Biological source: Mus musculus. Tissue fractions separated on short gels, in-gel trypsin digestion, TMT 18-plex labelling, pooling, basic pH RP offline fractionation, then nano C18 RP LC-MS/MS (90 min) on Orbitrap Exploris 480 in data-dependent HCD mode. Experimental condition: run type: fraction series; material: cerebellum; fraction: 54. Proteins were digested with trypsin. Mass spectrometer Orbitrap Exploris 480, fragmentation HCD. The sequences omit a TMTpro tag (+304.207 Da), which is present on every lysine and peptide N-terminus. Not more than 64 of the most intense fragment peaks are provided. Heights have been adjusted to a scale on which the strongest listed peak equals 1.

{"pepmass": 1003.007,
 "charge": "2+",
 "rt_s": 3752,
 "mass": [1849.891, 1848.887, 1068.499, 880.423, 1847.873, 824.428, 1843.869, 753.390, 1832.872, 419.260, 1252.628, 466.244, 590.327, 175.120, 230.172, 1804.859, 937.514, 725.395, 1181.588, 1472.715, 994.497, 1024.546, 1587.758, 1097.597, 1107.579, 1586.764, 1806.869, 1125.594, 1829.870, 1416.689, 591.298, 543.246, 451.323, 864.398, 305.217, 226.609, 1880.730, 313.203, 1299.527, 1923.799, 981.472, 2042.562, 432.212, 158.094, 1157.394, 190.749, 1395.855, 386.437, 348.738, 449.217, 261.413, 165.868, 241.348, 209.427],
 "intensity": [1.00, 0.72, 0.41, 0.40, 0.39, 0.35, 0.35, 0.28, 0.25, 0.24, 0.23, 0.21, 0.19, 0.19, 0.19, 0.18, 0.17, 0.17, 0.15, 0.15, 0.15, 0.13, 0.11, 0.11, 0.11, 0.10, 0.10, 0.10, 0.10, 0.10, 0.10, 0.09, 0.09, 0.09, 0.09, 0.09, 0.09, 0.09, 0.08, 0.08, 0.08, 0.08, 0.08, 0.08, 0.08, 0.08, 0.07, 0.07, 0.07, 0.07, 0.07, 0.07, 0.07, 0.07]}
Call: NNGYAISTPTSEQYR 0.99
Modifications: only the fixed ones; Calculated monoisotopic mass: 2003.9873 Da; Intensity explained: 48%; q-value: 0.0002; Organism: Mus musculus
Identified fragments: {"158.094": "y1-NH3", "175.120": "y1", "305.217": "cleaved tag", "419.260": "b1", "449.217": "y3-NH3", "466.244": "y3", "543.246": "internal PTSEQ", "590.327": "b3", "591.298": "y10++", "725.395": "a4", "753.390": "b4", "824.428": "b5", "880.423": "y7", "937.514": "b6", "981.472": "y8", "994.497": "prec-NH3++", "1024.546": "b7", "1068.499": "y9", "1097.597": "a8", "1107.579": "b8-H2O", "1125.594": "b8", "1181.588": "y10", "1252.628": "y11", "1472.715": "y13", "1586.764": "y14", "1587.758": "y14 isotope"}